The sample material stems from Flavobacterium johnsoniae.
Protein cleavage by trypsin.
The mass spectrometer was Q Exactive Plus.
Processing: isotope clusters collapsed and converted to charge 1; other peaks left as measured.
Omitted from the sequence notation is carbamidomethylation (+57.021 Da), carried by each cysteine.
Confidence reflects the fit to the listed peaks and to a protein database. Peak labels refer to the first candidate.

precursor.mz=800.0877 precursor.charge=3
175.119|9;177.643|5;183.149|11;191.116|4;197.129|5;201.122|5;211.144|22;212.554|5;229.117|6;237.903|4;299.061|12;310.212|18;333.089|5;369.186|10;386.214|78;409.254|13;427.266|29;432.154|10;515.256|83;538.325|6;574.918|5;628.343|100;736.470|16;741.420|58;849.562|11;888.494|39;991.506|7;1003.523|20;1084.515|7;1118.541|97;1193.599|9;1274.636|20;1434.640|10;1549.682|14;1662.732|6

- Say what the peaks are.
  y1 at 175.119; int(LP-CO) at 183.149; int(ID-CO) at 201.122; int(LP) at 211.144; int(ID) at 229.117; int(PLV) at 310.212; int(DCG) at 333.089; y3-NH3 at 369.186; y3 at 386.214; b4-H2O at 409.254; b4 at 427.266; int(DCGV) at 432.154; y4 at 515.256; int(PLVID) at 538.325; y5 at 628.343; b7 at 736.470; y6 at 741.420; b8 at 849.562; y7 at 888.494; y8 at 1003.523; y9 at 1118.541; y11 at 1274.636; y13 at 1549.682

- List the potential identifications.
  {"ANKLPLVIDCGVDDFLIEPNR": "99%"}

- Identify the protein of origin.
  S-formylglutathione hydrolase FrmB (SAMN05444388_10587, A0A1M5NPV1), residues 218 to 238.